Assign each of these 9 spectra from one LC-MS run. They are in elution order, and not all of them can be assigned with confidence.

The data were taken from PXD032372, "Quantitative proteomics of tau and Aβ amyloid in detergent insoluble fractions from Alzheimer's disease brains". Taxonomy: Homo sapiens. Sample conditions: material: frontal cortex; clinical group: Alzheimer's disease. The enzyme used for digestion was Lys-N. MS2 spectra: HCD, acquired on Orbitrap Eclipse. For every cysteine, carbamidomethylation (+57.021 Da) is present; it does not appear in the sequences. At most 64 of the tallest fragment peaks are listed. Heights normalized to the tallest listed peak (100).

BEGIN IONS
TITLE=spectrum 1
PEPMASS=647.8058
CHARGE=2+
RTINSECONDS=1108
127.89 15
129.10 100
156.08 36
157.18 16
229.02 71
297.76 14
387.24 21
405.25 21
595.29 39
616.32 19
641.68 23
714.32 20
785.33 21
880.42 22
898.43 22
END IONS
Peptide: unknown

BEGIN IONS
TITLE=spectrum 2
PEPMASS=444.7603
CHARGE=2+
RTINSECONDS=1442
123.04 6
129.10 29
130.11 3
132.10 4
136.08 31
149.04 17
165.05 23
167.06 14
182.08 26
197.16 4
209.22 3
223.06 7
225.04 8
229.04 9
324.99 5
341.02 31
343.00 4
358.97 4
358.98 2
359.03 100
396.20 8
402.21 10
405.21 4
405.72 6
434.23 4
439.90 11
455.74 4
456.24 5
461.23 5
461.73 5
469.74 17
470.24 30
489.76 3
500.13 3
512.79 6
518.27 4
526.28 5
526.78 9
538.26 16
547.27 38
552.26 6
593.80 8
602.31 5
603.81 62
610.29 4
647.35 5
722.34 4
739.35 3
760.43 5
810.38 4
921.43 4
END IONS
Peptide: not identified

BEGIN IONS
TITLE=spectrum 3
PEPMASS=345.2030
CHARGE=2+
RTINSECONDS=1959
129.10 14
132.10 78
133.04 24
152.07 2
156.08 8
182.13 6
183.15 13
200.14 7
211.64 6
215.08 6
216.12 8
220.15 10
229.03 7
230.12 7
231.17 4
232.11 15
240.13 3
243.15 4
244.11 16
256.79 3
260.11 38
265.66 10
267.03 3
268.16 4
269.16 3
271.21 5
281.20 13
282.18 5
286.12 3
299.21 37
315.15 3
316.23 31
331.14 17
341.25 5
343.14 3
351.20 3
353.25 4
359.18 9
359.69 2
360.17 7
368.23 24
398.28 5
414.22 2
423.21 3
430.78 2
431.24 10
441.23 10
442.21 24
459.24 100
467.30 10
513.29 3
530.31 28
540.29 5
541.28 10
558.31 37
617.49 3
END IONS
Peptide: unidentified

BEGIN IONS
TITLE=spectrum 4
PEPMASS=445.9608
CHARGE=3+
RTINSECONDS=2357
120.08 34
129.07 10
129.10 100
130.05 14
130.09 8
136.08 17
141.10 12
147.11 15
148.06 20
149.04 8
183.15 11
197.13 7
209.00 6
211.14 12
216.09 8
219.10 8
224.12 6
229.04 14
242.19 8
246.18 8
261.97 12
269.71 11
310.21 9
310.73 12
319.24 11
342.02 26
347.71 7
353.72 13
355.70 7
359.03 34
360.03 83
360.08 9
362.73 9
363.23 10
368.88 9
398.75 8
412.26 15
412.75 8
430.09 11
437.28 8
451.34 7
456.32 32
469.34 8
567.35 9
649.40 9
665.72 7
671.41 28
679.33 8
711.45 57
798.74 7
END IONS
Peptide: KIKVPVSQPIVK
Conf.: 99%
Elemental formula: C63H114N16O15
Peaks accounted for: {"129.10": "y1-H2O", "130.09": "y1-NH3", "147.11": "y1", "242.19": "b2", "246.18": "y2", "451.34": "b4-H2O", "456.32": "y4", "469.34": "b4", "567.35": "y5-NH3", "671.41": "y6"}

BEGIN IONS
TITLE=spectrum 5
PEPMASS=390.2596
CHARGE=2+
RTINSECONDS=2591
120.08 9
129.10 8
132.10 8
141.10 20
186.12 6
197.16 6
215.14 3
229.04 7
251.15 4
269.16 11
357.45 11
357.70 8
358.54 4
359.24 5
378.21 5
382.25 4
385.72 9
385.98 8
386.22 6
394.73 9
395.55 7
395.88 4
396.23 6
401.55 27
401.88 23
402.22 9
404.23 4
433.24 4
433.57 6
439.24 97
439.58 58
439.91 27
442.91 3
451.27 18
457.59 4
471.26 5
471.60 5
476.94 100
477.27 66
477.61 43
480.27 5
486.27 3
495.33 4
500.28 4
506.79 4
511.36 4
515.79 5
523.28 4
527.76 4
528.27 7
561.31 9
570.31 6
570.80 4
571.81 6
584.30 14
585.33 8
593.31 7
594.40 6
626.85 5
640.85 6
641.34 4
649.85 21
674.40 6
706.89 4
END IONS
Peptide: no peptide assigned

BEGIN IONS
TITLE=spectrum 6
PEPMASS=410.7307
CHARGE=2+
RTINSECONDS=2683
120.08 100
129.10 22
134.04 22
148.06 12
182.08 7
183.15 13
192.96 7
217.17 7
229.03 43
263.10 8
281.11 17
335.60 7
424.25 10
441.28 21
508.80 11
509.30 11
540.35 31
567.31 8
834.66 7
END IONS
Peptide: KNVVVFD
Conf.: 80%
Peaks accounted for: {"120.08": "imm F", "134.04": "y1", "263.10": "y2-H2O", "281.11": "y2", "424.25": "b4-NH3", "441.28": "b4", "540.35": "b5"}

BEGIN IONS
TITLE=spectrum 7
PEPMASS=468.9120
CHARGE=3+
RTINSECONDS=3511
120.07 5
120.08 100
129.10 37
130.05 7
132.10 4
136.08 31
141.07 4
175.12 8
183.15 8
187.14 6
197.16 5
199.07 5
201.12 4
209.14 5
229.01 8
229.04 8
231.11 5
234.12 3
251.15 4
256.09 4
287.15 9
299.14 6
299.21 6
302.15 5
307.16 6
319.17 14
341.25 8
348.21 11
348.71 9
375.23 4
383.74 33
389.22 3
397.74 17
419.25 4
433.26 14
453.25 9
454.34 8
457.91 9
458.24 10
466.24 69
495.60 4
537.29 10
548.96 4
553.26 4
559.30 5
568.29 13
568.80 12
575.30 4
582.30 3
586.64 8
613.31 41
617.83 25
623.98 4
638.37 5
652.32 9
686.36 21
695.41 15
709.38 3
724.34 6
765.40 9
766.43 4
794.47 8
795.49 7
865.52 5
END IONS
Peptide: no peptide assigned

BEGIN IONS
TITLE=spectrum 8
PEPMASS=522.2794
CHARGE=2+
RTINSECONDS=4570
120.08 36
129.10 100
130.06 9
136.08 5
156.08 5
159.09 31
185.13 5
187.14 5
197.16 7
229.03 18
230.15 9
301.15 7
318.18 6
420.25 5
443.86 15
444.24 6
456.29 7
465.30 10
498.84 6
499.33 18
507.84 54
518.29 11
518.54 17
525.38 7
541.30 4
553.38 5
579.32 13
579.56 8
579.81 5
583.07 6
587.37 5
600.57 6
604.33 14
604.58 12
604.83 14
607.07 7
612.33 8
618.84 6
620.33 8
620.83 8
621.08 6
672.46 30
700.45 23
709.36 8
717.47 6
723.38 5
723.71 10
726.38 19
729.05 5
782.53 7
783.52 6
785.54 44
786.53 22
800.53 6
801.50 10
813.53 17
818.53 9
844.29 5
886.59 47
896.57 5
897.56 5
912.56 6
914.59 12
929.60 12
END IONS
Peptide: KLSDPANWL
Conf.: 80%
Peaks accounted for: {"159.09": "imm W", "318.18": "y2", "444.24": "b4", "541.30": "b5", "612.33": "b6", "709.36": "b7-NH3", "726.38": "b7"}

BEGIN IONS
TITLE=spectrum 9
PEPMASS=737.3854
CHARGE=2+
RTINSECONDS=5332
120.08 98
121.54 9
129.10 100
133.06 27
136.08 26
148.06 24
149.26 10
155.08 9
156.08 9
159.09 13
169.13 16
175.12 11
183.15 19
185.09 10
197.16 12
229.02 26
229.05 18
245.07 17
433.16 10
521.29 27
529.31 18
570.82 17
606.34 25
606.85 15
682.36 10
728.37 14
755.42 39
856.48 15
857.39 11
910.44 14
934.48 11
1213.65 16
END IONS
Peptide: KVIDGLETLDELE
Conf.: 90%
Elemental formula: C64H108N14O25
Peaks accounted for: {"148.06": "y1", "728.37": "precursor-H2O 2+", "755.42": "b7", "856.48": "b8", "1213.65": "b11"}